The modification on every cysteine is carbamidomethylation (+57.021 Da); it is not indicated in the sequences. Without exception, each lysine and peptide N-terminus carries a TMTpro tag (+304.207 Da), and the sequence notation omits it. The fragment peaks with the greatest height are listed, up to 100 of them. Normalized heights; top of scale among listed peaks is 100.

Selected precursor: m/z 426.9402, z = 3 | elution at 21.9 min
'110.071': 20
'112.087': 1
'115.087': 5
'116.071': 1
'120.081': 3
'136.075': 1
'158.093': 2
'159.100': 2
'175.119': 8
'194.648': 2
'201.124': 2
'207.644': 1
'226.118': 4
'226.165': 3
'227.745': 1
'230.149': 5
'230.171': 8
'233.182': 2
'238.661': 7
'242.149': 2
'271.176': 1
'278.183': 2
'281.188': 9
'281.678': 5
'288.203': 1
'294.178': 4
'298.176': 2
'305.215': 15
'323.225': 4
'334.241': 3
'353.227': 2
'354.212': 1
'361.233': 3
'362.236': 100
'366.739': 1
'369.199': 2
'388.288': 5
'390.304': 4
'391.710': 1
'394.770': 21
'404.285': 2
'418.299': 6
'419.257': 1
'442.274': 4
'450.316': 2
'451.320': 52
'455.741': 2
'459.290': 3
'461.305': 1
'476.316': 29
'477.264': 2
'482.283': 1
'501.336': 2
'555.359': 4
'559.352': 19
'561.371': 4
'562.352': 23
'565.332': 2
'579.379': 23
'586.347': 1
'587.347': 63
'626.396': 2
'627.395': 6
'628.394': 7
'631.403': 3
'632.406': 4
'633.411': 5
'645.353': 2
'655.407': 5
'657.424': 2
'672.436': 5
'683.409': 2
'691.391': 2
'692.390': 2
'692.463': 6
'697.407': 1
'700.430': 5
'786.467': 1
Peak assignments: y1 +K (451.320), y1²⁺ (226.165), y3 +AG (579.379), y4 +L (692.463), y7²⁺ +APG (459.290), b1 +G (362.236), b4 +APG (587.347), b5 +L (700.430), y3-H2O (561.371), y3-NH3 (562.352), y3-NH3²⁺ (281.678), a1 (334.241), a4 (559.352), a5 (672.436), internal APG (226.118), internal GLA (242.149), whole tag (305.215)
Peptide: GAPGLAGK (75%)
Observed mass: 1277.799 Da

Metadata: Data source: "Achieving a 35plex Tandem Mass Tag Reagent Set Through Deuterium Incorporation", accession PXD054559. Taxon: Homo sapiens. Sample conditions: material: cells. Protease used: trypsin. The fragmentation method was HCD.